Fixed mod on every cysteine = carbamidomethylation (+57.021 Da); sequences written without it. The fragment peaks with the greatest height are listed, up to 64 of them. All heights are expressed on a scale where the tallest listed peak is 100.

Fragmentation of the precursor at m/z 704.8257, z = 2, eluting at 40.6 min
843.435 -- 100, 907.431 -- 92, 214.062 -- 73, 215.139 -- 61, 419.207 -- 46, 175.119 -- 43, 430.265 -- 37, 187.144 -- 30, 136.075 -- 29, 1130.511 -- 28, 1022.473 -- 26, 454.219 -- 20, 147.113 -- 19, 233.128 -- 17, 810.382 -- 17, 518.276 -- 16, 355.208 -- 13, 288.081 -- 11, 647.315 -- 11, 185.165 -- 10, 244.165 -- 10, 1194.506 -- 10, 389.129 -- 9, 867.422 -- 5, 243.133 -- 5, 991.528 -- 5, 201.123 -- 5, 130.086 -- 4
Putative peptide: ITGDDPYEVPM[Oxidation]R, secure
Modifications: oxidation on M11 | Elemental formula: C60H93N15O22S | Calculated mass: 1407.6340 Da | Mass error: +2.0 ppm | Bond coverage: 7 of 11 | Residues the ladder does not order: I1-T2, G3-D5, P10-M11
Ions assigned: y7-CH4SO at 843.44, y7 at 907.43, b2 at 215.14, y3 at 419.21, y1 at 175.12, a2 at 187.14, Imm-Y at 136.08, y10-CH4SO at 1130.51, y7 2+ at 454.22, y6 at 810.38, y4 at 518.28, y3-CH4SO at 355.21, internal GDD at 288.08, y5 at 647.32, a3 at 244.17, y10 at 1194.51, internal TGDD at 389.13

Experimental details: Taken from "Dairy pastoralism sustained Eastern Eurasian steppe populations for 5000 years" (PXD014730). Sample conditions: organism: Homo sapiens (ancient); material: dental calculus; extract: demineralized, SP3 protein extraction. Cleavage enzyme: trypsin. The spectra were recorded on Q Exactive.